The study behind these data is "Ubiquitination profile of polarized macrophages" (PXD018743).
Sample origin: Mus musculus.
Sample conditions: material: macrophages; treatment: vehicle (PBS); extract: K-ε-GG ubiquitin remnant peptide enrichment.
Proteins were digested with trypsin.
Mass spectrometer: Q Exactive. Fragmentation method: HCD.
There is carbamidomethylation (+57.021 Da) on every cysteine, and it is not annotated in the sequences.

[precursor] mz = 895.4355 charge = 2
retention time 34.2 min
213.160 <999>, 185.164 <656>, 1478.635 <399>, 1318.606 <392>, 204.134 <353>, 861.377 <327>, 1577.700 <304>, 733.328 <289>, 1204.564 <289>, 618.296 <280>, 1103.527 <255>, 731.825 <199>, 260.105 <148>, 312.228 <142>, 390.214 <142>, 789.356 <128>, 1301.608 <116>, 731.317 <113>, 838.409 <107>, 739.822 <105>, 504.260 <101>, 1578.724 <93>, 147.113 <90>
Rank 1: VIVCNTK[GG]QDNNWGK, confident, 99%
Chemical formula: C75H120N24O25S
Matched intensity: 95%
Protein: Galectin-3 (Lgals3, P16110)
Stretches of unproven order: V1-I2
Assigned peaks:
m/z 147.113: y1 +K
m/z 204.134: y2 +G
m/z 390.214: y3 +W
m/z 504.260: y4 +N
m/z 618.296: y5 +N
m/z 733.328: y6 +D
m/z 861.377: y7 +Q
m/z 1103.527: y8 +K[GG]
m/z 1204.564: y9 +T
m/z 1318.606: y10 +N
m/z 1478.635: y11 +C
m/z 739.822: y11^2+
m/z 1577.700: y12 +V
m/z 789.356: y12^2+
m/z 213.160: b2 +VI
m/z 312.228: b3 +V
m/z 731.317: y11-NH3^2+
m/z 185.164: a2
m/z 260.105: VC internal
m/z 731.825: y11-NH3^2+ 13C